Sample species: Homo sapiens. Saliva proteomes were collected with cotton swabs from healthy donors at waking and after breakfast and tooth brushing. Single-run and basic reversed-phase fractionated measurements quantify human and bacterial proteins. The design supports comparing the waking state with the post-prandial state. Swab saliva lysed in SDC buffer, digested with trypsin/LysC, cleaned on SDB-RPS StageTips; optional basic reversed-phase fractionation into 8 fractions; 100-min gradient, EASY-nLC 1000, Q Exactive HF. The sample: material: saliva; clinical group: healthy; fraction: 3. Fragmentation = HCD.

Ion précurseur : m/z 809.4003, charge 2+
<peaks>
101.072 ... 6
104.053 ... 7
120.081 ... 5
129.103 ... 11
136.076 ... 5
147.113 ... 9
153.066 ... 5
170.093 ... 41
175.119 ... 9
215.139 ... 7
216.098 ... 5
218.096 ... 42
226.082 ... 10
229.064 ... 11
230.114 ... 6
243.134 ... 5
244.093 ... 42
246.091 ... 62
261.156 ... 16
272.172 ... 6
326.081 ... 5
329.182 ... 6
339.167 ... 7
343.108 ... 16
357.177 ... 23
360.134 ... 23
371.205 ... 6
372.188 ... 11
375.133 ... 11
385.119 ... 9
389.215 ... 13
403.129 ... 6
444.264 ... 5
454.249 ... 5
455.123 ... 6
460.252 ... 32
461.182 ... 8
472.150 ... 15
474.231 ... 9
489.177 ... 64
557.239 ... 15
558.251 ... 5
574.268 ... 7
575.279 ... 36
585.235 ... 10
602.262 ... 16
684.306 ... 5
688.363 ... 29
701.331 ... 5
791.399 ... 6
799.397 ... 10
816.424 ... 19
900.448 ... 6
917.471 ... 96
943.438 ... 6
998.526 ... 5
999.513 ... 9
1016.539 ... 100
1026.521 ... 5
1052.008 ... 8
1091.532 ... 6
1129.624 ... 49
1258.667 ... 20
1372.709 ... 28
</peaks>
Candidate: NMNEIVTQIDAQNK
Chance of being right: 99%
Modifications: none | Chemical formula: C66H112N20O25S | Calculated mass: 1616.7828 Da | Share of listed intensity explained: 85% | Source protein: AP-3 complex subunit sigma-1 (AP3S1, Q92572) | Residues: 133-146 | Organism: Homo sapiens | Precursor neutral mass: 1616.786 Da
Peaks accounted for:
<peaks>
101.072 ... 6 Q immonium
104.053 ... 7 M immonium
120.081 ... 5 unknown
129.103 ... 11 y1-H2O
136.076 ... 5 unknown
147.113 ... 9 y1
153.066 ... 5 unknown
170.093 ... 41 unknown
175.119 ... 9 unknown
215.139 ... 7 int EI-CO
216.098 ... 5 int NE-CO
218.096 ... 42 a2
226.082 ... 10 int NE-H2O
229.064 ... 11 b2-NH3
230.114 ... 6 int TQ
243.134 ... 5 int EI
244.093 ... 42 int NE
246.091 ... 62 b2
261.156 ... 16 y2
272.172 ... 6 unknown
326.081 ... 5 unknown
329.182 ... 6 int VTQ
339.167 ... 7 int NEI-H2O
343.108 ... 16 b3-NH3
357.177 ... 23 int NEI
360.134 ... 23 b3
371.205 ... 6 y3-H2O
372.188 ... 11 y3-NH3
375.133 ... 11 int MNE
385.119 ... 9 unknown
389.215 ... 13 y3
403.129 ... 6 unknown
444.264 ... 5 unknown
454.249 ... 5 unknown
455.123 ... 6 unknown
460.252 ... 32 y4
461.182 ... 8 a4
472.150 ... 15 b4-NH3
474.231 ... 9 unknown
489.177 ... 64 b4
557.239 ... 15 unknown
558.251 ... 5 y5-NH3
574.268 ... 7 a5
575.279 ... 36 y5
585.235 ... 10 b5-NH3
602.262 ... 16 b5
684.306 ... 5 b6-NH3
688.363 ... 29 y6
701.331 ... 5 b6
791.399 ... 6 unknown
799.397 ... 10 y7-NH3
816.424 ... 19 y7
900.448 ... 6 y8-NH3
917.471 ... 96 y8
943.438 ... 6 unknown
998.526 ... 5 y9-H2O
999.513 ... 9 y9-NH3
1016.539 ... 100 y9
1026.521 ... 5 unknown
1052.008 ... 8 unknown
1091.532 ... 6 unknown
1129.624 ... 49 y10
1258.667 ... 20 y11
1372.709 ... 28 y12
</peaks>